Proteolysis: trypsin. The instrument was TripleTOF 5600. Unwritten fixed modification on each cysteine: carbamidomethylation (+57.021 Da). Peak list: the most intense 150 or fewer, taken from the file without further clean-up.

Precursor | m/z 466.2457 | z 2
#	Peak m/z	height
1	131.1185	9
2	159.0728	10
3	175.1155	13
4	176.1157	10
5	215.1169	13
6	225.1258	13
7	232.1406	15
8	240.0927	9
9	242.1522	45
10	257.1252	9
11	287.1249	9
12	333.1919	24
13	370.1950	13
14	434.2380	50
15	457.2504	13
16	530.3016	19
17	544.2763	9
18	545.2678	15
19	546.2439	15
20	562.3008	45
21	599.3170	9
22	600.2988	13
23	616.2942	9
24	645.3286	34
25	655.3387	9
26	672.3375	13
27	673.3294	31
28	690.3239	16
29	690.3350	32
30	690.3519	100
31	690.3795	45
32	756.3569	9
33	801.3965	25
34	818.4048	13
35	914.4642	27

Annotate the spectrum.
| m/z | ion |
|---|---|
| 175.1155 | y(1) |
| 232.1406 | y(2) |
| 333.1919 | y(3) |
| 434.2380 | y(4) |
| 562.3008 | y(5) |
| 690.3519 | y(6) |
| 818.4048 | y(7) |
| 242.1522 | b(2) |
| 370.1950 | b(3) |
| 599.3170 | b(5) |
| 215.1169 | y(2)-NH3 |
| 544.2763 | y(5)-H2O |
| 545.2678 | y(5)-NH3 |
| 672.3375 | y(6)-H2O |
| 673.3294 | y(6)-NH3 |
| 801.3965 | y(7)-NH3 |
| 225.1258 | b(2)-NH3 |
| 457.2504 | precursor-H2O++ |
| 257.1252 | int(QQ) |

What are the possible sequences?
IQQQTTGR - 90%

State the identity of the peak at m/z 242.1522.
The signal at m/z 242.1522 is annotated b(2): the first 2 residues (IQ), charge 1+.

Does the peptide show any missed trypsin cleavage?
No, none.

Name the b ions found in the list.
b2, b3 and b5.